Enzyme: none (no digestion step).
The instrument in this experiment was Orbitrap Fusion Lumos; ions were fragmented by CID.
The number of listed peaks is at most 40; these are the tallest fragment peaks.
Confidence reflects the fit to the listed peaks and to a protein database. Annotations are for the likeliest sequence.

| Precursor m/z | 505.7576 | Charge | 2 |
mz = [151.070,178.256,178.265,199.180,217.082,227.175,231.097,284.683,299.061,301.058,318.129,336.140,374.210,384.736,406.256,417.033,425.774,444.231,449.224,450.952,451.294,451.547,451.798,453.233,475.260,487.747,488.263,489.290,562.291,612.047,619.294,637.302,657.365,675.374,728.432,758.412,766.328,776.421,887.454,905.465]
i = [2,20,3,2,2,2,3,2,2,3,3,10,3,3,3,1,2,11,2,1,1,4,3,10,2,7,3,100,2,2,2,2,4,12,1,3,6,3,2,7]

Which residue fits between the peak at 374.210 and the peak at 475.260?
The spacing of 101.050 matches threonine (T), whose residue mass is 101.048.

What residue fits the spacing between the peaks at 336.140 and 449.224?
The step is 113.084; leucine or isoleucine (L/I) has residue mass 113.084 and matches it.

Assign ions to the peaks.
336.140: y3; 449.224: y4; 637.302: y6; 227.175: b2; 374.210: b3; 475.260: b4; 562.291: b5; 675.374: b6; 776.421: b7; 905.465: b8; 217.082: y2-H2O; 318.129: y3-H2O; 619.294: y6-H2O; 766.328: y7-H2O; 657.365: b6-H2O; 758.412: b7-H2O; 887.454: b8-H2O; 199.180: a2

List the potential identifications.
LLM(ox)TSLTES
Confidence in the match: very high, 99%